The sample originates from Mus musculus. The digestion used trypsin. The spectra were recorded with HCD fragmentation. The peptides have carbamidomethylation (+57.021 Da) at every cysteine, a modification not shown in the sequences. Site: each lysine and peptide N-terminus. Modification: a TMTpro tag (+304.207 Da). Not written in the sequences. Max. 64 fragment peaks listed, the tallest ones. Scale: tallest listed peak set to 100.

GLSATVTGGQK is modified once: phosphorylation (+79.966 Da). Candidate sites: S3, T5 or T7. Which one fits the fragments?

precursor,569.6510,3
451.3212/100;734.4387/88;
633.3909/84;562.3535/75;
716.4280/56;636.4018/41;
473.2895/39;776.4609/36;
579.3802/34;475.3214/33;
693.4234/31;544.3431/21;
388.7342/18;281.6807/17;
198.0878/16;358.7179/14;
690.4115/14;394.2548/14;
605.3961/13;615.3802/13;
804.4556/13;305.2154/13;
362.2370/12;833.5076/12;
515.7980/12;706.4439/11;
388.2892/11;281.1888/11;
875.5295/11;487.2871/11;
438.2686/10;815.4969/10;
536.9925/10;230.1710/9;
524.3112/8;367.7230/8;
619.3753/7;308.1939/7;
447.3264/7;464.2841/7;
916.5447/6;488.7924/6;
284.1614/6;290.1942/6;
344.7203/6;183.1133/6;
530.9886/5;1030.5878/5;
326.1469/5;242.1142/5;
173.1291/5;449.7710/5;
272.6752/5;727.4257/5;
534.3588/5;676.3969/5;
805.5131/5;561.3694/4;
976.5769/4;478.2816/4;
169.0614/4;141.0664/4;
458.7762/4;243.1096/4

GLSATVT[Phospho]GGQK, modified at T7. Ion(s) b5 at 734.4387 and b6 at 833.5076: match for T7, no match for T5. Agreement with b4 at 633.3909, b5 at 734.4387 and b6 at 833.5076 is found for T7 but not for S3.

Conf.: 0.99
Ion assignments:
451.3212 → y1
579.3802 → y2
290.1942 → y2^2
636.4018 → y3
693.4234 → y4
362.2370 → b1
475.3214 → b2
562.3535 → b3
633.3909 → b4
734.4387 → b5
833.5076 → b6
561.3694 → y2-H2O
281.6807 → y2-NH3^2
619.3753 → y3-NH3
676.3969 → y4-NH3
776.4609 → y5-H3PO4
388.7342 → y5-H3PO4^2
875.5295 → y6-H3PO4
438.2686 → y6-H3PO4^2
976.5769 → y7-H3PO4
488.7924 → y7-H3PO4^2
524.3112 → y8-H3PO4^2
544.3431 → b3-H2O
615.3802 → b4-H2O
716.4280 → b5-H2O
815.4969 → b6-H2O
916.5447 → b7-H3PO4
1030.5878 → b9-H3PO4
447.3264 → a2
534.3588 → a3
605.3961 → a4
706.4439 → a5
805.5131 → a6
536.9925 → p-H3PO4^3
243.1096 → internal GGQ
305.2154 → intact tag